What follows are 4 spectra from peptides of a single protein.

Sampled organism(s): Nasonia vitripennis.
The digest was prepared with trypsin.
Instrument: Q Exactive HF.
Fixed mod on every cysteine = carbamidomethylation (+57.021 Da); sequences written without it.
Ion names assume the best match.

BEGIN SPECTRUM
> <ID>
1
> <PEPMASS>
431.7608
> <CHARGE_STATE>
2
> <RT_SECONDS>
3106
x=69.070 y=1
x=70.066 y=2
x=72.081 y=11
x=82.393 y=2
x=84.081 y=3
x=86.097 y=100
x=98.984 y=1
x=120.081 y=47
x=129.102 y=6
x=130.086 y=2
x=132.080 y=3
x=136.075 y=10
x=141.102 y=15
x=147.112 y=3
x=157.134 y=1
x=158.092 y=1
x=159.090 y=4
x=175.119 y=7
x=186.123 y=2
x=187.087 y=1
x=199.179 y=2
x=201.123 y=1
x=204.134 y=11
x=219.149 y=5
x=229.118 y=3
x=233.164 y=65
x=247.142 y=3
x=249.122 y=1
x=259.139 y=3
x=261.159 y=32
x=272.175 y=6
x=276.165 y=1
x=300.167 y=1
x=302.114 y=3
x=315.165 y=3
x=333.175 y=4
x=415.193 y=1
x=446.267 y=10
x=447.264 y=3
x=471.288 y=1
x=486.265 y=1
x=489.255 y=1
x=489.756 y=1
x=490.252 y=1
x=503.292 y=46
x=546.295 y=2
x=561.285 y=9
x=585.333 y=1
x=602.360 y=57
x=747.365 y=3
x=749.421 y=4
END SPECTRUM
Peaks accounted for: 72.081 is V immonium, 86.097 is L/I immonium, 120.081 is F immonium, 158.092 is y1-NH3, 175.119 is y1, 219.149 is internal FV-CO, 233.164 is a2, 247.142 is internal FV, 259.139 is y2-NH3, 261.159 is b2, 276.165 is y2, 446.267 is y4, 486.265 is y5-NH3, 503.292 is y5, 585.333 is y6-NH3, 602.360 is y6, 749.421 is y7
Putative peptide: LFVGGLTR (prob. 99%)

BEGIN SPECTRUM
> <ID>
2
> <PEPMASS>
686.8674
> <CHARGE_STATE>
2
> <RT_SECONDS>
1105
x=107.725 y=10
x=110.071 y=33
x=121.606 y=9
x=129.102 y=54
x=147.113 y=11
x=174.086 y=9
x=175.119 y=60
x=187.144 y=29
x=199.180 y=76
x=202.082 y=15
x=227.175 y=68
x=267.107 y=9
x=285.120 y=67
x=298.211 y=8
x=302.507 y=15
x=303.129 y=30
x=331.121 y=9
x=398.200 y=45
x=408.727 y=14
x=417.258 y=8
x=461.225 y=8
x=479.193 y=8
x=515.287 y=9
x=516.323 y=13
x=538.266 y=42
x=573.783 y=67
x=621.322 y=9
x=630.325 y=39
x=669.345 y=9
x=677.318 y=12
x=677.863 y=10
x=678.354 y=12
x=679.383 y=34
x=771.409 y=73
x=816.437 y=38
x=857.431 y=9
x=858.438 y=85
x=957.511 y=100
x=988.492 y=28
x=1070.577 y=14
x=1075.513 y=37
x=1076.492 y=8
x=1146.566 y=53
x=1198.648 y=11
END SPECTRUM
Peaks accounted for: 110.071 is H immonium, 175.119 is y1, 199.180 is a2, 227.175 is b2, 298.211 is b3, 331.121 is internal ASGD, 408.727 is y6^2+, 417.258 is y3, 516.323 is y4, 538.266 is y9^2+, 573.783 is y10^2+, 621.322 is y11-H2O^2+, 630.325 is y11^2+, 677.863 is prec-H2O^2+, 678.354 is prec-NH3^2+, 679.383 is y5, 816.437 is y6, 988.492 is y8, 1075.513 is y9, 1146.566 is y10
Putative peptide: LLASGDHYVNKR (prob. 99%)
Probably co-isolated: NSTIVSPDAGGAKR/2 at m/z 686.86, with 202.082 is b2, 303.129 is b3, 771.409 is y8, 858.438 is y9, 957.511 is y10

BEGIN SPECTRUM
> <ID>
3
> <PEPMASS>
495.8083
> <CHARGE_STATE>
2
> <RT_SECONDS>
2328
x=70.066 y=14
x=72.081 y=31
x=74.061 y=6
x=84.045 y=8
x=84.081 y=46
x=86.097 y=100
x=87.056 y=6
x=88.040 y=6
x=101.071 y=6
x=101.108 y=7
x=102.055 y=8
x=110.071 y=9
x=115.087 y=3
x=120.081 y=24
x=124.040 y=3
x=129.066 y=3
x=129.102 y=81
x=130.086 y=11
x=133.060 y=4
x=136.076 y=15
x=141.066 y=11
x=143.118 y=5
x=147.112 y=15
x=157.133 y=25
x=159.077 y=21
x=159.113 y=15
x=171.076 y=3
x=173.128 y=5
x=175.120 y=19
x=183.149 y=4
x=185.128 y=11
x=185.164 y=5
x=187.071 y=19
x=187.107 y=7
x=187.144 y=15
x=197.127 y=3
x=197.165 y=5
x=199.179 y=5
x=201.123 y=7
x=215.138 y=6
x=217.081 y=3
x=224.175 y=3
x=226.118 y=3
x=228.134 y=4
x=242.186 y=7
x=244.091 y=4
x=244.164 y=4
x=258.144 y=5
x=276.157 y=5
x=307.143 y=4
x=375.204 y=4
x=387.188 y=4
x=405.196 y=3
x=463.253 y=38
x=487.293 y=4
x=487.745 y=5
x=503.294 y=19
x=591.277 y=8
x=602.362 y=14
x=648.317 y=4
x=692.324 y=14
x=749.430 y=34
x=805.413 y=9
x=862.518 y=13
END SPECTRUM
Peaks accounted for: 72.081 is V immonium, 74.061 is T immonium, 84.081 is K-NH3 immonium, 86.097 is L/I immonium, 101.108 is a1, 120.081 is F immonium, 175.120 is y1, 224.175 is b2-H2O, 228.134 is internal GGL, 242.186 is b2, 487.293 is prec-NH3^2+, 503.294 is y5, 602.362 is b6, 749.430 is y7, 862.518 is y8
Putative peptide: KLFVGGLTR (prob. 99%)
Probably co-isolated: GELTWEEK/2 at m/z 496.24, with 147.112 is y1, 187.071 is b2, 276.157 is y2, 405.196 is y3, 591.277 is y4, 692.324 is y5, 805.413 is y6

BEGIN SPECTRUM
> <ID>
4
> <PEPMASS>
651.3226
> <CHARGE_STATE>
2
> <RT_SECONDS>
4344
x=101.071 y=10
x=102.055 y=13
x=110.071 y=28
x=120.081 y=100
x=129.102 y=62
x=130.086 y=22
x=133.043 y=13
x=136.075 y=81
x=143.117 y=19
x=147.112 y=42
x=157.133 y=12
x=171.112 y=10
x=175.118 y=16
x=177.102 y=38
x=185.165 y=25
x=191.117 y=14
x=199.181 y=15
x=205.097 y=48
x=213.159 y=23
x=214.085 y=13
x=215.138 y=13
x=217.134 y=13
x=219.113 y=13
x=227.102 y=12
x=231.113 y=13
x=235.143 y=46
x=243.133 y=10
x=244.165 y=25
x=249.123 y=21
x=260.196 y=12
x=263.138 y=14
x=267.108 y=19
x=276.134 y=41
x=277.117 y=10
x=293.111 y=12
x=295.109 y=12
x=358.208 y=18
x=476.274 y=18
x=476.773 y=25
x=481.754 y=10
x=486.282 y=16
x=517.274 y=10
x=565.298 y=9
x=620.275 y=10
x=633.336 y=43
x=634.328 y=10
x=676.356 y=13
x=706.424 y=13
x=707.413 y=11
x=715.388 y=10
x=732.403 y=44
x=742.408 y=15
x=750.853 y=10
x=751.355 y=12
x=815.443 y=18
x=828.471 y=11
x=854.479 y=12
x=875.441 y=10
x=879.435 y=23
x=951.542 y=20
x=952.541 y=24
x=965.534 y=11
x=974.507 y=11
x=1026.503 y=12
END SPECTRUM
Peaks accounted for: 101.071 is Q immonium, 120.081 is F immonium, 129.102 is y1-H2O, 130.086 is y1-NH3, 147.112 is y1, 177.102 is a2, 205.097 is b2, 244.165 is y2, 276.134 is b3, 358.208 is y3, 633.336 is y5, 732.403 is y6, 815.443 is y7-CH4SO, 879.435 is y7, 1026.503 is y8
Putative peptide: GFAFM[Oxidation]VFQNPK (prob. 99%)

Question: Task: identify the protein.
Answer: RRM domain-containing protein (100119193, A0A7M7H8J1).

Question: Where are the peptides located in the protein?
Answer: KLFVGGLTR (156-164), LFVGGLTR (157-164), GFAFMVFQNPK (197-207), LLASGDHYVNKR (212-223).

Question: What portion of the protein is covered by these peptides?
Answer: 32 of 392 residues covered (8%).